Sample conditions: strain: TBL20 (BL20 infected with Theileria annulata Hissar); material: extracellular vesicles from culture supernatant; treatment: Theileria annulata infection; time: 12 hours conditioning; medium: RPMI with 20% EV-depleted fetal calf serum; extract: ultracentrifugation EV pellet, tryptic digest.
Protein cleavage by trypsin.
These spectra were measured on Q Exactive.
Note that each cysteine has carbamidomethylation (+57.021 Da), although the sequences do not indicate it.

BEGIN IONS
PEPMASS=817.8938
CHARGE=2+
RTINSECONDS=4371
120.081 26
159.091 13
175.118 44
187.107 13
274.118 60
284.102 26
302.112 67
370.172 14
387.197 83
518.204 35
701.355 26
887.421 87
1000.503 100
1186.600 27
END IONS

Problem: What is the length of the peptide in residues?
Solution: Residue count: 14.

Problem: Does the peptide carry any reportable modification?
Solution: No, there is none to report.

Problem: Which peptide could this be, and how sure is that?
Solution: DWFSVLGENTVPDR
Est. probability: 99%

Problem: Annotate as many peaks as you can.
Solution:
* 1000.503 = y9
* 887.421 = y8
* 387.197 = y3
* 302.112 = b2
* 274.118 = a2
* 175.118 = y1
* 518.204 = b4-H2O
* 1186.600 = y11
* 701.355 = y6
* 284.102 = b2-H2O
* 120.081 = Imm-F
* 370.172 = y3-NH3
* 159.091 = Imm-W
* 187.107 = int SV

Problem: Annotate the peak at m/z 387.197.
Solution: The peak at m/z 387.197 is y3: the last 3 residues (PDR), charge 1+.

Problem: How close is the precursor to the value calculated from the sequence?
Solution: That is an error of -0.4 ppm, since the calculated m/z is 817.8941.

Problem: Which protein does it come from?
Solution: Tetraspanin (TSPAN9, A0A3Q1LXV0), residues 183 to 196.